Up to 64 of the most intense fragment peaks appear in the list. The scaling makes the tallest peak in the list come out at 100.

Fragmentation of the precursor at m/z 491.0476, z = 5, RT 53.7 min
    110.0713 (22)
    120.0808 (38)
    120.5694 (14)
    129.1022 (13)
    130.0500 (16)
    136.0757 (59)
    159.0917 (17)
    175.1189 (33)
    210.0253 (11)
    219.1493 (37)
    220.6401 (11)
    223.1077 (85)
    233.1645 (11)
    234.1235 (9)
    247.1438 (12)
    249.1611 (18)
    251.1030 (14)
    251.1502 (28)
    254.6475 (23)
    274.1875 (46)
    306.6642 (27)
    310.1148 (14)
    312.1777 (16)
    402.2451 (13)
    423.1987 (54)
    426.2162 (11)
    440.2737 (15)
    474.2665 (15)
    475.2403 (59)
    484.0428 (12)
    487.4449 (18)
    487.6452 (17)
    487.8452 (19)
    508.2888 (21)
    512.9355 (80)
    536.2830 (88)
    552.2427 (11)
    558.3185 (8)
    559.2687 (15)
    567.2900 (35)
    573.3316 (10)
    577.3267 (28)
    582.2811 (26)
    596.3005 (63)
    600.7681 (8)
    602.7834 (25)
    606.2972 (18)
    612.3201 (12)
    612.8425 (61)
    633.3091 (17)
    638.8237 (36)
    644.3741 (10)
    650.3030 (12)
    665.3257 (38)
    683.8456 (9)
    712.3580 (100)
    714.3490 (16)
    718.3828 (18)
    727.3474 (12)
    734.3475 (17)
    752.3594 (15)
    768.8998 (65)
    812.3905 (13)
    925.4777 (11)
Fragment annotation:
175.1189 y1+ +R
312.1777 y2+ +H
440.2737 y3+ +K
220.6401 y3++
612.3201 y5+ +GD
306.6642 y5++
727.3474 y6+ +D
582.2811 y9++ +H[Carbamidomethyl]EL
638.8237 y10++ +L
426.2162 y10+++
712.3580 y11++ +F
475.2403 y11+++
768.8998 y12++ +I
512.9355 y12+++
567.2900 y13+++ +Y
596.3005 y14+++ +S
251.1502 b2+ +IH
423.1987 b4+ +GD
536.2830 b5+ +L
665.3257 b6+ +E
752.3594 b7+ +S
508.2888 a5+
487.4449 precursor-H2O^5
487.6452 precursor-NH3^5
223.1077 int(SY-CO)
251.1030 int(SY)
310.1148 int(HGD)
552.2427 int(H[Carbamidomethyl]ELD)
110.0713 imm(H)
120.0808 imm(F)
136.0757 imm(Y)
487.8452 precursor-NH3^5 M+1
Proposed peptides:
1) IHGDLESYIFLH[Carbamidomethyl]ELDGDKHR - 50%
2) IHGDLESYIFLHE[Carbamidomethyl]LDGDKHR - 20%
The fragments leave the site open.

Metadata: Biological source: Caenorhabditis elegans. Recorded for this sample: treatment: BS3 cross-linking; dose: 0.5 mM BS3; extract: in-gel trypsin digest of cross-linked bands. Protease for the digest: trypsin. The spectra were recorded on Orbitrap Ascend.